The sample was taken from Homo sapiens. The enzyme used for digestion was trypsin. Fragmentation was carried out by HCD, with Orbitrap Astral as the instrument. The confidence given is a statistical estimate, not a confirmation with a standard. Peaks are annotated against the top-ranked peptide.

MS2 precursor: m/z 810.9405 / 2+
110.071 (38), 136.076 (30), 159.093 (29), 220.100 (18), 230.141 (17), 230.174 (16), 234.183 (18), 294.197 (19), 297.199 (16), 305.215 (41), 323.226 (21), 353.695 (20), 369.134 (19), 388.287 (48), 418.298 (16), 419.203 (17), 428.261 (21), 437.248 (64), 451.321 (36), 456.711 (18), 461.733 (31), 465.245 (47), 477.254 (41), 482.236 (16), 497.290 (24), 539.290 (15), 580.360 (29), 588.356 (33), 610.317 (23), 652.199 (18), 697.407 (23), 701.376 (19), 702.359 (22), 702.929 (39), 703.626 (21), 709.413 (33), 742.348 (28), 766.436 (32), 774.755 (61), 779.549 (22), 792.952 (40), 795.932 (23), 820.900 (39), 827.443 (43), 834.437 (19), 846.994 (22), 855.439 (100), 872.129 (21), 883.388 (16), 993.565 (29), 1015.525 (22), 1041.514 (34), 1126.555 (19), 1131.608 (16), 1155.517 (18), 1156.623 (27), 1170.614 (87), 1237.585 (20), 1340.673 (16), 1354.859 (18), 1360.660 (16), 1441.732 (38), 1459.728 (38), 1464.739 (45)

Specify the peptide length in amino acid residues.
The peptide is 8 residues long.

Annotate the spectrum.
Y immonium at 136.076 | W immonium at 159.093 | intact tag at 305.215 | a1 at 437.248 | y1 at 451.321 | b1 at 465.245 | y6^2 at 497.290 | y2 at 580.360 | b4 at 742.348 | y3 at 766.436 | a5 at 827.443 | b5 at 855.439 | y6 at 993.565 | b6 at 1041.514 | y7 at 1156.623

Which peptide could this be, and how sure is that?
[+304.2071]-C[+57.0215]YGGLWEK[+304.2071]
ID confidence: very high
Could also be: none found